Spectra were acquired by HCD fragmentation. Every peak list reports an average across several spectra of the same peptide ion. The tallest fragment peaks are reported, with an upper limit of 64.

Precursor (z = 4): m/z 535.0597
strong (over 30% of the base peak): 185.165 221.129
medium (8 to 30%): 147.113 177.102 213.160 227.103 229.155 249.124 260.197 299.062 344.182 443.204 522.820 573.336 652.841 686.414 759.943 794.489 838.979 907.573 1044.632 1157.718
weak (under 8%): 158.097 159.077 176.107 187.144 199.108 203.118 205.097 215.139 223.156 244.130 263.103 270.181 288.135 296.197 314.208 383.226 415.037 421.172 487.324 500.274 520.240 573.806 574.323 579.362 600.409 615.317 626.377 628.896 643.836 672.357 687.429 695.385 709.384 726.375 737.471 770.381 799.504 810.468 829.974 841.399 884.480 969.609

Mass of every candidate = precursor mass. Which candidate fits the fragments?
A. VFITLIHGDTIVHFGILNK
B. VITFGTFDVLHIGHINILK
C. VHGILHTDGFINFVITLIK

B, that is, VITFGTFDVLHIGHINILK. Compare the matched b and y ions: 5 for A, 19 for B and 5 for C.

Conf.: very strong
Matched peaks: {"221.129": "int. TF-CO", "185.165": "a2", "794.489": "y7", "838.979": "y15++", "213.160": "b2", "686.414": "y12++", "1044.632": "y9", "907.573": "y8", "249.124": "int. TF", "260.197": "y2", "759.943": "y13++", "522.820": "y9++", "147.113": "y1", "177.102": "int. FG-CO", "1157.718": "y10", "487.324": "y4", "579.362": "y10++", "421.172": "int. GTFD", "829.974": "y15-H2O++", "159.077": "int. GT", "628.896": "y11++", "205.097": "int. FG", "215.139": "int. IT", "263.103": "int. FD", "600.409": "y5", "810.468": "y14++", "737.471": "y6", "296.197": "b3-H2O", "314.208": "b3", "187.144": "y3++"}